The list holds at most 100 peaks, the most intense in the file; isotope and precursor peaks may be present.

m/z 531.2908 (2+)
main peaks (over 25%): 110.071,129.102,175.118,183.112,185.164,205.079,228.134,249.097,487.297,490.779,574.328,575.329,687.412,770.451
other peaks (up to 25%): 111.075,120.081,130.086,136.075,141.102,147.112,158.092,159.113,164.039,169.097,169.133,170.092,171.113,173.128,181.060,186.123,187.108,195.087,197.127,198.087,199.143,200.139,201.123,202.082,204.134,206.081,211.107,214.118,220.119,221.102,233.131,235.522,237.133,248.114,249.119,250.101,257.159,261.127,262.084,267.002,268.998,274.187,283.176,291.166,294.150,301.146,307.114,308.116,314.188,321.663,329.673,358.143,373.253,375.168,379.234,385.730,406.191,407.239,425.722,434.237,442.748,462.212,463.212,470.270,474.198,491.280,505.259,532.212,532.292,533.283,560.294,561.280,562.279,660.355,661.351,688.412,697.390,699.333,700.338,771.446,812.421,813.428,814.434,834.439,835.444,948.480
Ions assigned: 175.118: y1, 274.187: y2, 373.253: y3, 487.297: y4, 574.328: y5, 687.412: y6, 834.439: y7, 948.480: y8, 228.134: b2, 375.168: b3, 158.092: y1-NH3, 257.159: y2-NH3, 470.270: y4-NH3, 770.451: y7-CH4SO, 211.107: b2-NH3, 358.143: b3-NH3, 200.139: a2, 575.329: y5 M+1, 688.412: y6 M+1, 835.444: y7 M+1
Likeliest peptide: LNM[Oxidation]LSNVVR
Estimated confidence: 99%
Next best: none
Mods: oxidation on M3; Calculated monoisotopic mass: 1060.5699 Da; Matched intensity: 32%; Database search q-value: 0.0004; Protein: 2-oxoglutarate dehydrogenase, mitochondrial (DASC09_060480, A0AAV5QVJ2); Protein positions: 304-312; Residues the ladder does not order: none
Probable co-eluting peptide: QHVNVVVIGHVDSGK/3 at m/z 529.96, with 147.112: y1, 204.134: y2, 291.166: y3, 406.191: y4, 505.259: y5, 812.421: y8

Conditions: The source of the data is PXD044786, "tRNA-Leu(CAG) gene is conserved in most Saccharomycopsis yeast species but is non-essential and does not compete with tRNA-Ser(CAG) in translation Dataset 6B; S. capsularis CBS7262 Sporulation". Sample organism: Saccharomycopsis capsularis. Protein digestion was performed with trypsin. Mass spectrometer: Q Exactive. Fragmentation method: HCD.